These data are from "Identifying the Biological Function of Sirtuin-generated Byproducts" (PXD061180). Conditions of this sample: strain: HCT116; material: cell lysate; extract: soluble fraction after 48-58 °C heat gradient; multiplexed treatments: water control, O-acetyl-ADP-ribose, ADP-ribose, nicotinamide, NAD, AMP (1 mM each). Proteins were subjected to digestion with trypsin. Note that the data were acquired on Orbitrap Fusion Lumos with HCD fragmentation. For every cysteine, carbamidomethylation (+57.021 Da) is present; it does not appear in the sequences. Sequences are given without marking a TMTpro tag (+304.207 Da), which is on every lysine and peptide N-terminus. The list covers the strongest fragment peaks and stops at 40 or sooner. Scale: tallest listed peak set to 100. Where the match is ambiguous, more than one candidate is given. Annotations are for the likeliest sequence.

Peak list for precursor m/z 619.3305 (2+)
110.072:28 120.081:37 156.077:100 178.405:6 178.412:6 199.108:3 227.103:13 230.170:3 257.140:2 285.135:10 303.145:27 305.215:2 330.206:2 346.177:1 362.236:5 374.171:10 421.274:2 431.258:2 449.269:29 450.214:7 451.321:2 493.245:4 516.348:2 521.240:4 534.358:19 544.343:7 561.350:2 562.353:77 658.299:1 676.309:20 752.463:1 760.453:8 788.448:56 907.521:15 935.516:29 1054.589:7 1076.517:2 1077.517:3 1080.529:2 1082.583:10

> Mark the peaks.
| m/z | ion |
|---|---|
| 156.077 | y1 +H |
| 303.145 | y2 +F |
| 450.214 | y3 +F |
| 676.309 | y5 +PE |
| 362.236 | b1 +G |
| 449.269 | b2 +S |
| 562.353 | b3 +I |
| 788.448 | b5 +PE |
| 935.516 | b6 +F |
| 1082.583 | b7 +F |
| 285.135 | y2-H2O |
| 658.299 | y5-H2O |
| 431.258 | b2-H2O |
| 544.343 | b3-H2O |
| 421.274 | a2 |
| 534.358 | a3 |
| 760.453 | a5 |
| 907.521 | a6 |
| 1054.589 | a7 |
| 199.108 | internal PE-CO |
| 227.103 | internal PE |
| 374.171 | internal PEF |
| 521.240 | internal PEFF |
| 110.072 | imm H |
| 120.081 | imm F |
| 305.215 | tag ion |

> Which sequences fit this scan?
GSIPEFFH [0.99]

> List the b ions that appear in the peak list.
b1, b2, b3, b5, b6 and b7.

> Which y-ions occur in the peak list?
y1, y2, y3 and y5.